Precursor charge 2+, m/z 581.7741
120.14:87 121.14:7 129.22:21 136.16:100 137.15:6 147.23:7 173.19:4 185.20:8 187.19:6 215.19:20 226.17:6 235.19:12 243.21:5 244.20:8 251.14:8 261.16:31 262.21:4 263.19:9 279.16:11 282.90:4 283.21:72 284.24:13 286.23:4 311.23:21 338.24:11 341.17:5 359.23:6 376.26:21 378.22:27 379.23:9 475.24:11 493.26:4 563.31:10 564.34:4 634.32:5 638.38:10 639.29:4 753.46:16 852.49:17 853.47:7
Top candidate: FYVDYVDNK, 99%
Modifications: none | Chemical formula: C55H75N11O17 | Precursor mass error: -0.5 ppm | Share of listed intensity explained: 56% | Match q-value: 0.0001 | Order taken from the database: F1-Y2
What each peak is: 129.22: y1-H2O, 136.16: imm. Y, 147.23: y1, 243.21: y2-H2O, 244.20: y2-NH3, 261.16: y2, 283.21: a2, 311.23: b2, 359.23: y3-NH3, 376.26: y3, 475.24: y4, 638.38: y5, 639.29: y5 isotope, 753.46: y6, 852.49: y7, 853.47: y7 isotope

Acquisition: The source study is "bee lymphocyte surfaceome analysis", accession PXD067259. Taxon: Apis mellifera. Sample details: material: hemocytes; extract: cell-surface tryptic shaving peptides. The digestion used trypsin. Note that the data were acquired on Orbitrap Exploris 240 with HCD fragmentation. Fragment masses are of low resolution, good to about 0.5 m/z.